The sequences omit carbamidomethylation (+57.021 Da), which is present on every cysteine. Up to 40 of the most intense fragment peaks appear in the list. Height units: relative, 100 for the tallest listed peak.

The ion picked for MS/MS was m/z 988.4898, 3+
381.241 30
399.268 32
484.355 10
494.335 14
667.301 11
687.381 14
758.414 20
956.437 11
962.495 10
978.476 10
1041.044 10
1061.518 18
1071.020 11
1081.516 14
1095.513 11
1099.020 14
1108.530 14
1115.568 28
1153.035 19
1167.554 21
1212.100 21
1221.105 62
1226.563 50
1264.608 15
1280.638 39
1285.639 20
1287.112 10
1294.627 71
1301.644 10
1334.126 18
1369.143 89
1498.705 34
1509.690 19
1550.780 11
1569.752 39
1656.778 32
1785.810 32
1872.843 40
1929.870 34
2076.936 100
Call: ILATLGFTDEKSKELESFASESGFLDE
Reliability: 0.60
Other contenders: something else (0.40)
Neutral mass: 2962.448 Da
Fragment matches: b_5-H2O = 494.335 | y_6 = 667.301 | b_14-H2O^2 = 758.414 | b_19^2 = 1041.044 | b_23-H2O^2 = 1212.100 | b_23^2 = 1221.105 | y_22^2 = 1226.563 | b_24-H2O^2 = 1285.639 | b_24^2 = 1294.627 | y_25^2 = 1369.143

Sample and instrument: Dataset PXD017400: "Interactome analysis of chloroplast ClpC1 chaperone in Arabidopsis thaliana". Origin (species): Arabidopsis thaliana. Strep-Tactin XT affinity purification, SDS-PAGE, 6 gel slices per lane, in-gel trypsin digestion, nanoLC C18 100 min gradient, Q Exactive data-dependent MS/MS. Experimental condition: material: rosette leaf, StrepTactin affinity eluate. Digestion: trypsin. Spectrometer: Q Exactive.